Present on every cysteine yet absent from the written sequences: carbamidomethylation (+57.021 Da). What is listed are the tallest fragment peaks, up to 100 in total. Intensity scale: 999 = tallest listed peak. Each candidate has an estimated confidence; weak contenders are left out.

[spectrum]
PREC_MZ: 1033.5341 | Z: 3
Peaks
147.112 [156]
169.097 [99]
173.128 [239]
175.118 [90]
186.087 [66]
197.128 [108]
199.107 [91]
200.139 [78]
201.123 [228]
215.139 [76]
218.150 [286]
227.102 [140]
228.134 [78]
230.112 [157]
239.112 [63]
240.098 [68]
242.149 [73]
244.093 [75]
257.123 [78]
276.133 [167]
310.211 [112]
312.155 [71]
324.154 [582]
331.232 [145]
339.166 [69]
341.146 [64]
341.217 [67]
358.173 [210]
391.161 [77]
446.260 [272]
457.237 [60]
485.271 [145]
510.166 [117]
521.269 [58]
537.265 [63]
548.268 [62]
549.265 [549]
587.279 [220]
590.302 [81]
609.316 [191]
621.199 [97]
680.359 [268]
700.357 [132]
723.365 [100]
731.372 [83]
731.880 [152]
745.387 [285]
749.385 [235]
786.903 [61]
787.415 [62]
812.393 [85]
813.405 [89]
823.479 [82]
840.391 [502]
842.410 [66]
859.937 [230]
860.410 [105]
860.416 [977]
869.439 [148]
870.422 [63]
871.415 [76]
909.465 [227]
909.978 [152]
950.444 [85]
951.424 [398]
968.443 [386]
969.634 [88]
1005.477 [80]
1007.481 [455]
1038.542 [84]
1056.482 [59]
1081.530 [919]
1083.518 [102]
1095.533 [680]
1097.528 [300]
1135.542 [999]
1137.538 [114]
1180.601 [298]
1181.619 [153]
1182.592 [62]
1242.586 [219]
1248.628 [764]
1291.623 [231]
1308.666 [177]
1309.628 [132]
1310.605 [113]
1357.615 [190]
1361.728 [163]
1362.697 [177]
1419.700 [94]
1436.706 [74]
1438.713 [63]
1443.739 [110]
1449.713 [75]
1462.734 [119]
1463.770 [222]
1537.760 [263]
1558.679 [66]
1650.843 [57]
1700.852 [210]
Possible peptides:
1. TVPPEPGAPVDFQLLTQQVIQCAYDIAK | 0.99
Mods: only the fixed ones
Measured neutral mass: 3097.580 Da
Residues the ladder does not order: T1-V2, P3-A8, P9-L14
Marked peaks:
147.112  y(1)
173.128  a(2)
200.139  y(2)-H2O
201.123  b(2)
218.150  y(2)
312.155  PVD internal
324.154  PPE internal
331.232  y(3)
341.217  QVI internal
358.173  TQQ internal
391.161  DFQ internal
446.260  y(4)
457.237  TQQV internal
510.166  CAYD internal
537.265  PGAPVD internal
549.265  PPEPGA internal
587.279  PVDFQ internal
609.316  y(5)
680.359  y(6)
731.372  b(8)-H2O
749.385  b(8)
840.391  y(7)
950.444  y(8)-H2O
951.424  y(8)-NH3
968.443  y(8)
1081.530  y(9)
1180.601  y(10)
1291.623  y(11)-NH3
1308.666  y(11)
1419.700  y(12)-NH3
1436.706  y(12)
1449.713  y(26) 2+
1537.760  y(13)
1650.843  y(14)

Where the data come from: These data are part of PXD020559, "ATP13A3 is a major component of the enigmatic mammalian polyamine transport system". Sample species: Cricetulus griseus. Conditions of this sample: strain: CHO cells; material: cells; extract: membrane fraction. Enzyme used for proteolysis: trypsin. Spectrometer: Q Exactive HF. Processing: isotope clusters collapsed and converted to charge 1; other peaks left as measured.